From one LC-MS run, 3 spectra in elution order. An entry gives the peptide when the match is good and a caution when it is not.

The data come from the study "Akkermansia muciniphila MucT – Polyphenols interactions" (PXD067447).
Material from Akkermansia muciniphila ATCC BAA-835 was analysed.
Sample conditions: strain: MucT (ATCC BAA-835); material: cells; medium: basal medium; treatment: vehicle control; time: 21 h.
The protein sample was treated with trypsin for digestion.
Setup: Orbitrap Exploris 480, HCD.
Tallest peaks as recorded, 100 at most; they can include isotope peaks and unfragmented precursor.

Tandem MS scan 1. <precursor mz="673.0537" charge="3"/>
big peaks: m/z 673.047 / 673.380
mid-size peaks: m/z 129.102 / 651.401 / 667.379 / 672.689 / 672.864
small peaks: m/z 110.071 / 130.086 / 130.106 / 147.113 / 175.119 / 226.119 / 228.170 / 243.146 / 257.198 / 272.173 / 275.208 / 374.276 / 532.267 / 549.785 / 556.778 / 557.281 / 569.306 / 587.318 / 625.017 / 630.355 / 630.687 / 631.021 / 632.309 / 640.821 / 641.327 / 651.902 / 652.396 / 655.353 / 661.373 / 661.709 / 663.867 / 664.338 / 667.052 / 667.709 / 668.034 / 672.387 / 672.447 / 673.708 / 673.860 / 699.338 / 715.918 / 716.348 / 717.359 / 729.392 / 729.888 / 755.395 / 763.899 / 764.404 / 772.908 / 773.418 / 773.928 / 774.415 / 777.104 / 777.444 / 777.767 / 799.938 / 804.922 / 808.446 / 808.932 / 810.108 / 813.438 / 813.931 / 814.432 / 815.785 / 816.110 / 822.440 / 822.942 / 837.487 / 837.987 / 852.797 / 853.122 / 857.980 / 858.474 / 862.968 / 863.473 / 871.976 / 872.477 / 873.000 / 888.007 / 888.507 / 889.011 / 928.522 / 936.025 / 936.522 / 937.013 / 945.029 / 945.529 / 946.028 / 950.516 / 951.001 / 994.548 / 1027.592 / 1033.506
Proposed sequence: no reliable match
Neutral mass: 2016.139 Da

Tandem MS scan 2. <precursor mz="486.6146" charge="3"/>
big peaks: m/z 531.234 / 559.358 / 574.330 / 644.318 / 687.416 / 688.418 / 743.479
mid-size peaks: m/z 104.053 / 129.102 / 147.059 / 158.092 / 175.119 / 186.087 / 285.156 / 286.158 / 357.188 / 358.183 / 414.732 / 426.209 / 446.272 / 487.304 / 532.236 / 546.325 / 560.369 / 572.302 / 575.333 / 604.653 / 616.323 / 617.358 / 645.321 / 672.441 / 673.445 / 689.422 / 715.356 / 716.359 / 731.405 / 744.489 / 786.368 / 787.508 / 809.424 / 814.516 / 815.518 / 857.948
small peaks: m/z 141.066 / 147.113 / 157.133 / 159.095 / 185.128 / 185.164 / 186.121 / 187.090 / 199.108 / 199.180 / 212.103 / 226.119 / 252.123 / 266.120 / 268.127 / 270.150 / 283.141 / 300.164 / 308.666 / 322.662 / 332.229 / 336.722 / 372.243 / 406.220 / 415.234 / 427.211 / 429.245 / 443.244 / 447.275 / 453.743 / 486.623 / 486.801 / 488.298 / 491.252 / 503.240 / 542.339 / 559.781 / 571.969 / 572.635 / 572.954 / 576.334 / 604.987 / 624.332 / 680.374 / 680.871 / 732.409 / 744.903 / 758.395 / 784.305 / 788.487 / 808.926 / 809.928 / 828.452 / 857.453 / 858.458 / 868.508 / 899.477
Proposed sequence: [Acetyl]-QSPFRQILASIR
Est. probability: 35%
Neutral mass: 1456.822 Da
Fragment annotation: 158.092: y1-NH3; 159.095: y1-NH3 iso1; 175.119: y1; 336.722: y6²⁺; 429.245: y4-NH3; 446.272: y4; 447.275: y4 iso1; 542.339: y5-NH3; 559.358: y5; 672.441: y6; 673.445: y6 iso1; 899.477: b7

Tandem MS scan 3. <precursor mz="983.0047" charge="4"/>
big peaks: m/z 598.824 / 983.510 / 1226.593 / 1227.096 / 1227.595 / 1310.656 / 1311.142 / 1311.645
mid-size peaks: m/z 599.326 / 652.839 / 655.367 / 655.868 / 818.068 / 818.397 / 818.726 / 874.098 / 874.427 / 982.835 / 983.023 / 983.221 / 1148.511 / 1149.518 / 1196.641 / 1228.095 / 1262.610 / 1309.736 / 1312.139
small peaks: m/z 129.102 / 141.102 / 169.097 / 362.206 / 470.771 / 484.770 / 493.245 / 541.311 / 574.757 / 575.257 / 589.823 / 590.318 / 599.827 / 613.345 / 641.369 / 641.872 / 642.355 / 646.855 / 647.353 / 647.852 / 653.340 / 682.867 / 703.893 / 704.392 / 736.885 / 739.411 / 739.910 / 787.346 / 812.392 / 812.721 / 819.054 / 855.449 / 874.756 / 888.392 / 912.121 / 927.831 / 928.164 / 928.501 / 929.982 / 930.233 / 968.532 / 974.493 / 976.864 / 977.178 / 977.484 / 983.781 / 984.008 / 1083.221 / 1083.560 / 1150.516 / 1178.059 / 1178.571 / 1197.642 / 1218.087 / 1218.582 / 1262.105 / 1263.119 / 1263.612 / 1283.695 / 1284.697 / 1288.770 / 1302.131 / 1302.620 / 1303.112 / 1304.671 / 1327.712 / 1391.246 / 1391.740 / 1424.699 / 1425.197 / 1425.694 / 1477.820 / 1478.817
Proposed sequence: SFKHLNQLLDLPAPGGTHRIEVTQQPYTMYMSQK
Est. probability: 99%
Monoisotopic mass: 3927.9764 Da | Error: +3.4 ppm | Intensity explained: 64% | Cleavages seen: 14 of 33 | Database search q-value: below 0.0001 | Neutral mass: 3927.990 Da
Fragment annotation: 129.102: y1-H2O; 141.102: int PA-CO; 169.097: int PA; 362.206: y3; 484.770: b8²⁺; 493.245: y4; 541.311: b9²⁺; 574.757: y9²⁺; 575.257: y9²⁺ iso1; 589.823: b10-H2O²⁺; 590.318: b10-NH3²⁺; 598.824: b10²⁺; 599.326: b10²⁺ iso1; 599.827: b10²⁺ iso2; 613.345: b5; 646.855: b11-NH3²⁺; 647.353: b11-NH3²⁺ iso1; 647.852: b11-NH3²⁺ iso2; 655.367: b11²⁺; 655.868: b11²⁺ iso1; 703.893: b12²⁺; 704.392: b12²⁺ iso1; 739.411: b13²⁺; 739.910: b13²⁺ iso1; 787.346: y6; 818.068: y21³⁺; 818.397: y21³⁺ iso1; 818.726: y21³⁺ iso2; 819.054: y21³⁺ iso3; 855.449: b7; 874.098: y23³⁺; 874.427: y23³⁺ iso1; 874.756: y23³⁺ iso2; 888.392: y7; 927.831: b25³⁺; 928.164: b25³⁺ iso1; 928.501: b25³⁺ iso2; 968.532: b8; 1148.511: y9; 1149.518: y9 iso1; 1150.516: y9 iso2; 1178.059: y20²⁺; 1178.571: y20²⁺ iso1; 1196.641: b10; 1197.642: b10 iso1; 1218.087: y21-NH3²⁺; 1218.582: y21-NH3²⁺ iso1; 1226.593: y21²⁺; 1227.096: y21²⁺ iso1; 1227.595: y21²⁺ iso2; 1228.095: y21²⁺ iso3; 1262.105: y22²⁺; 1262.610: y22²⁺ iso1; 1263.119: y22²⁺ iso2; 1263.612: y22²⁺ iso3; 1302.131: y23-NH3²⁺; 1309.736: b11; 1310.656: y23²⁺; 1391.246: b25²⁺; 1391.740: b25²⁺ iso1; 1424.699: y25²⁺; 1425.197: y25²⁺ iso1; 1425.694: y25²⁺ iso2; 1477.820: b13; 1478.817: b13 iso1